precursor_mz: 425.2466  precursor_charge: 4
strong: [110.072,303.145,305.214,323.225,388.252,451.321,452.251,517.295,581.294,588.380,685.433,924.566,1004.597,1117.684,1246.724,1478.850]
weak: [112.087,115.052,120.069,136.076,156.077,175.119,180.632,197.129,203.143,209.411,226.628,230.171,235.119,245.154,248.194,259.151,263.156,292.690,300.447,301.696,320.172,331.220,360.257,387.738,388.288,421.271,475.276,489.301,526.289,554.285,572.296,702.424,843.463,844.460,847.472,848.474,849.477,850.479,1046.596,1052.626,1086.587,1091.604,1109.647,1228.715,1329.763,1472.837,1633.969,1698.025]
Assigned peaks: 110.072: imm H | 112.087: imm R-NH3 | 136.076: imm Y | 235.119: internal PH | 305.214: whole tag | 320.172: internal YR | 421.271: y4++ | 451.321: y1+ | 452.251: b1+ | 517.295: b2-CH4SO+ | 554.285: internal YRPH | 581.294: b2+ | 588.380: y2+ | 685.433: y3+ | 1004.597: y5+ | 1046.596: b6-CH4SO+ | 1117.684: y6+ | 1228.715: y7-H2O+ | 1246.724: y7+
Rank 1: [+304.2071]-M[+15.9949]EIYRPHK[+304.2071]
ID confidence: 0.99
Error: -0.4 ppm
Matched intensity: 57%
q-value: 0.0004
Neutral mass: 1696.957 Da

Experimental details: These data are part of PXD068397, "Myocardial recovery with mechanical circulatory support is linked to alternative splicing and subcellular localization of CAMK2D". The sample originates from Homo sapiens. The proteins had been digested by trypsin. The mass spectrometer was Q Exactive HF-X. Multiply charged fragments may be listed at their singly charged m/z, since the data were charge-deconvoluted.